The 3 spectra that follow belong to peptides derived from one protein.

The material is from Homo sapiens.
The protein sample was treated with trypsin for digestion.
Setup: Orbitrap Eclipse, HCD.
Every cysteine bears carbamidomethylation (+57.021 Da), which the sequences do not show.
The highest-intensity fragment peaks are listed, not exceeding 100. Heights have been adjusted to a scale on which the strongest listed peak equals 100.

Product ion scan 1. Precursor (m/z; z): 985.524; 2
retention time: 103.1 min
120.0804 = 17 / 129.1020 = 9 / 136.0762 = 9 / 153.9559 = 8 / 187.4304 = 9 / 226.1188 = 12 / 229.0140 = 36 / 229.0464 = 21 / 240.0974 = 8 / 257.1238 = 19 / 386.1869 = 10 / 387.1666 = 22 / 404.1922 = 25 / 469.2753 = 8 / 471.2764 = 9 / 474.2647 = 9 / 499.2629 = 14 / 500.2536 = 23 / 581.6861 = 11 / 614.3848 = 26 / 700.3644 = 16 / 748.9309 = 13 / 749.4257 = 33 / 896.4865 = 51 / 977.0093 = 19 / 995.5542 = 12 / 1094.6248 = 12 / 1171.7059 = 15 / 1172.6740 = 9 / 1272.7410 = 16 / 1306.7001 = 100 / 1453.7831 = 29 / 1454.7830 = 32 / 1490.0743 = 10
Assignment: QQFIFPDVVPVPETPTR (prob. 99%)
Annotated peaks: 474.2647 is y4 | 700.3644 is y6 | 896.4865 is y8 | 995.5542 is y9 | 1094.6248 is y10 | 1306.7001 is y12 | 1453.7831 is y13 | 257.1238 is b2 | 404.1922 is b3 | 240.0974 is b2-NH3 | 386.1869 is b3-H2O | 387.1666 is b3-NH3 | 499.2629 is b4-H2O | 500.2536 is b4-NH3 | 977.0093 is precursor-NH3 2+ | 120.0804 is immonium F | 1454.7830 is y13 13C

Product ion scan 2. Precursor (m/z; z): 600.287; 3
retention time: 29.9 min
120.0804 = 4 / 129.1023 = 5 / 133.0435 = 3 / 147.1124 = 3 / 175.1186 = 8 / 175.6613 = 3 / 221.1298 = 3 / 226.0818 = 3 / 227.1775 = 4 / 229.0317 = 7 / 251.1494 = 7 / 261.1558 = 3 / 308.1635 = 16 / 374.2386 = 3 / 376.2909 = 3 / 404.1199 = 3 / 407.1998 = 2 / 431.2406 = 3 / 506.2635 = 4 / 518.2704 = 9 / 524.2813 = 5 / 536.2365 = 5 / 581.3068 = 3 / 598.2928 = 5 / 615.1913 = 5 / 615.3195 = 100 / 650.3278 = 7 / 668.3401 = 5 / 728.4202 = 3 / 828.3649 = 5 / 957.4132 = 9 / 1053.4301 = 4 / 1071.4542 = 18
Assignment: IHSSVGSCENIPSQQR (prob. 99%)
Annotated peaks: 175.1186 is y1 | 431.2406 is y3 | 518.2704 is y4 | 615.3195 is y5 | 308.1635 is y5 2+ | 251.1494 is b2 | 524.2813 is b5 | 581.3068 is b6 | 668.3401 is b7 | 828.3649 is b8 | 957.4132 is b9 | 1071.4542 is b10 | 536.2365 is b10 2+ | 598.2928 is y5-NH3 | 407.1998 is b4-H2O | 506.2635 is b5-H2O | 650.3278 is b7-H2O | 1053.4301 is b10-H2O | 133.0435 is immonium C(cam)

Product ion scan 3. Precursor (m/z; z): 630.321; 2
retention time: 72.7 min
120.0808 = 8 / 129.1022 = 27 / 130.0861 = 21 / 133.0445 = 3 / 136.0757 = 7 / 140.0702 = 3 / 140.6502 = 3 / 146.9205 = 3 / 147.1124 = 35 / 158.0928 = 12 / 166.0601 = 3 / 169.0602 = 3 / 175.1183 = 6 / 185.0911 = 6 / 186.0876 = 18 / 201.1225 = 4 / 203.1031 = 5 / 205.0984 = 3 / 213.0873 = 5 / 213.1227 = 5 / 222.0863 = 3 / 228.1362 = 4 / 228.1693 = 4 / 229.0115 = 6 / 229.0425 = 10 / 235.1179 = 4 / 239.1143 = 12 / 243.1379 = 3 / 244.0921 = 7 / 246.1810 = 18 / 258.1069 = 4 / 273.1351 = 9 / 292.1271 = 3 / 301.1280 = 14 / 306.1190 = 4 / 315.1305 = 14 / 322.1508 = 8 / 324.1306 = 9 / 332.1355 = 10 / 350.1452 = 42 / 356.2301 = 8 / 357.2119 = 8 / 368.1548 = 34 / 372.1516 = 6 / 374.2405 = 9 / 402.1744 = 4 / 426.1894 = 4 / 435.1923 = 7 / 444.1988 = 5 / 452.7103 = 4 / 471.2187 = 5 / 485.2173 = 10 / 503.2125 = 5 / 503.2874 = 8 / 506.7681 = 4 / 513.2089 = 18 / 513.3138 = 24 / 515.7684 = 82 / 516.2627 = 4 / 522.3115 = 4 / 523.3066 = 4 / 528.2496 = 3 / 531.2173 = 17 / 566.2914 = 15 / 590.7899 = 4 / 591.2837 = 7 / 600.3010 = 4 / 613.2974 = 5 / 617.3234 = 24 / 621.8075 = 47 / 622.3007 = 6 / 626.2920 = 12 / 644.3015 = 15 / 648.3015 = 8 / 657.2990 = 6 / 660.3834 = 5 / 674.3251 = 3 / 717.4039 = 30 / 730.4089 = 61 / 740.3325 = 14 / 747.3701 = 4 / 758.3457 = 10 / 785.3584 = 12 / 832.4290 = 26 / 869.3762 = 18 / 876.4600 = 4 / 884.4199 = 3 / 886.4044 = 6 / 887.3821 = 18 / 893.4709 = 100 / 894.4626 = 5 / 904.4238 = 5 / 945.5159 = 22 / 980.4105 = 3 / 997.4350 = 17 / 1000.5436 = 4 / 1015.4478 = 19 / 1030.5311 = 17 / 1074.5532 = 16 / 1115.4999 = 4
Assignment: NAELDGFPQLR (prob. 99%)
Annotated peaks: 175.1183 is y1 | 513.3138 is y4 | 660.3834 is y5 | 717.4039 is y6 | 832.4290 is y7 | 945.5159 is y8 | 1074.5532 is y9 | 186.0876 is b2 | 315.1305 is b3 | 169.0602 is b2-NH3 | 158.0928 is a2 | 621.8075 is precursor-NH3 2+ | 120.0808 is immonium F

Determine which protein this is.
Kinase suppressor of Ras 2 (KSR2, Q6VAB6).

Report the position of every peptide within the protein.
NAELDGFPQLR (83-93), IHSSVGSCENIPSQQR (341-356), QQFIFPDVVPVPETPTR (571-587).

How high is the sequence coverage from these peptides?
Sequence coverage is 5% (44 of 950 residues).